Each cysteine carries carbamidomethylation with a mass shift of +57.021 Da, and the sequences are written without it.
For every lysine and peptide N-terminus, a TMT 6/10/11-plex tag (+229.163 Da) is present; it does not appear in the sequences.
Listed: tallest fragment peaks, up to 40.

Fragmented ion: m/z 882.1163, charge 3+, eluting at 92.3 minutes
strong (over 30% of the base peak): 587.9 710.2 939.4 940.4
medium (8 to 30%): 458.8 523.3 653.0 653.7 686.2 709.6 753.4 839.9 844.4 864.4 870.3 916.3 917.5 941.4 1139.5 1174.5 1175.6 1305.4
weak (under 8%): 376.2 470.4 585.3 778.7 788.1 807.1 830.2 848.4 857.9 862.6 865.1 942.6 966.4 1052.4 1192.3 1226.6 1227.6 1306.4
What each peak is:
- 585.3: y5
- 686.2: y6
- 939.4: y9
- 470.4: y9^2
- 1052.4: y10
- 1139.5: y11
- 1226.6: y12
- 916.3: b6
- 458.8: b6^2
- 523.3: b7^2
- 1174.5: b8
- 587.9: b8^2
- 1305.4: b9
- 710.2: b10^2
- 753.4: b11^2
- 1192.3: b20^2
- 844.4: b13-H2O^2
- 917.5: b6 iso1
- 940.4: y9 iso1
- 1175.6: b8 iso1
- 1227.6: y12 iso1
- 1306.4: b9 iso1
First choice: ETIEDVEEMLSSLPGVTSVHSR
ID confidence: probable
Lower-ranked matches: n/a
Mods: only the fixed ones
Formula: C109[13C]4H187N28[15N]O41S
Calculated mass: 2643.3265 Da
Precursor error: +0.2 ppm
Matched intensity: 71%
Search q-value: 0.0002
Order not shown by the fragments: E1-V6, P14-V16, S18-H20, S21-R22

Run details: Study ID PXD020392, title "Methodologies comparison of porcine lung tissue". Sample source (organism): Sus scrofa domesticus. The sample: material: lung tissue; tmt mix: control and hydrogen sulfide inhalation lung samples; fraction: fraction 4. enzyme=trypsin. Data were collected with CID fragmentation on Orbitrap Fusion Lumos. Fragments were measured at unit resolution, so match them within 0.5 m/z.